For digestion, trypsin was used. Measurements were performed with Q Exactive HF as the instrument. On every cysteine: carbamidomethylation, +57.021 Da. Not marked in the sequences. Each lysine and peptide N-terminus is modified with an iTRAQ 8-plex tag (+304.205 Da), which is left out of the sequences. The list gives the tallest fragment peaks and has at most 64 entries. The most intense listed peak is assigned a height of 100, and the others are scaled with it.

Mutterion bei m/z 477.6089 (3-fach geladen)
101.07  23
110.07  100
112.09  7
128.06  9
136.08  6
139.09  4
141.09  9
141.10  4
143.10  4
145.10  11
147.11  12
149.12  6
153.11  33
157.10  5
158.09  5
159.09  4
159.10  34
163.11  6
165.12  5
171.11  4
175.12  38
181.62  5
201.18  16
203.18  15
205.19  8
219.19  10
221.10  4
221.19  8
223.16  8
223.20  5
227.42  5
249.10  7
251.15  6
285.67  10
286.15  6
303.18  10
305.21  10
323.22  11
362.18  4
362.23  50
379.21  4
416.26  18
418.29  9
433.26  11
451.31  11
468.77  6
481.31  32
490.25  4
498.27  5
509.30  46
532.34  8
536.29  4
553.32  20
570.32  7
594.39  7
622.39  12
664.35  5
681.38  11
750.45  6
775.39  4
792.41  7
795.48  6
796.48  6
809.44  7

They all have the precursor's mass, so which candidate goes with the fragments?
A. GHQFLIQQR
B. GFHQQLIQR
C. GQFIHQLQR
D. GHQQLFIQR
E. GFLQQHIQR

Option E. b and y ions that find a matching peak: 3 for A, 5 for B, 6 for C, 4 for D and 10 for E.

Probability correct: 99%
Explained peaks:
- 110.07: immonium H
- 362.23: b1
- 509.30: b2
- 175.12: y1
- 481.31: a2
- 101.07: immonium Q
- 553.32: y4
- 416.26: y3
- 622.39: b3
- 681.38: y5
- 303.18: y2
- 223.16: internal HI-28
- 594.39: a3
- 792.41: y6-17
- 809.44: y6
- 112.09: immonium R-17
- 286.15: y2-17
- 251.15: internal HI
- 750.45: b4
- 664.35: y5-17
- 158.09: y1-17
- 536.29: y4-17
- 379.21: internal QHI